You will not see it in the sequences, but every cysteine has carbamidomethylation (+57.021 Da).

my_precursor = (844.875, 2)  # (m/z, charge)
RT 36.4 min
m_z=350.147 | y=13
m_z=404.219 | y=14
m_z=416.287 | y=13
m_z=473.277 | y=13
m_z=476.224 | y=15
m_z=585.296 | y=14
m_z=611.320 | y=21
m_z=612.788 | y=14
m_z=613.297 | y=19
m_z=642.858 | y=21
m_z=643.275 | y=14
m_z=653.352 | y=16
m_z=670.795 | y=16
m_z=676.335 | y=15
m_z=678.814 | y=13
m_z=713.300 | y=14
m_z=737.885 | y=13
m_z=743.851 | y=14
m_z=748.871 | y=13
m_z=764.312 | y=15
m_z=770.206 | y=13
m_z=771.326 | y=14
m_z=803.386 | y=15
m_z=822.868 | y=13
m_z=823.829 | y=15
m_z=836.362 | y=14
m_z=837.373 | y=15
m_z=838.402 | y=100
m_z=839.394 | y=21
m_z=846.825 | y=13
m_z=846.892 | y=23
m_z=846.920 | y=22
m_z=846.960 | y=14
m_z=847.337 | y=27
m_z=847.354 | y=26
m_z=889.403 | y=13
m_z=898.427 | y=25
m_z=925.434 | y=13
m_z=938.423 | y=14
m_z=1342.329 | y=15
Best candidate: WYDADLSPAGHEEAK
Confidence: tentative, 60%
Lower-ranked matches: anything else [tentative, 40%]
Measured neutral mass: 1687.735 Da
Labelled peaks: 350.15 b2; 476.22 y4; 612.79 y12 2+; 613.30 y5; 764.31 b6; 836.36 precursor-NH3 2+; 838.40 y8; 925.43 y9

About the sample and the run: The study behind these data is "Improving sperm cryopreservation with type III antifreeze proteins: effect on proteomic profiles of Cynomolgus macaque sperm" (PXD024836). Washed sperm were sonicated in lysis buffer, and protein was quantified by BCA and digested with trypsin. Peptides were separated on a 25 cm C18 column with a nanoElute UHPLC and analysed label-free on a timsTOF Pro in PASEF mode. Sample details: organism: Macaca fascicularis; material: sperm. Peptides were produced with trypsin as the protease. Run on timsTOF Pro.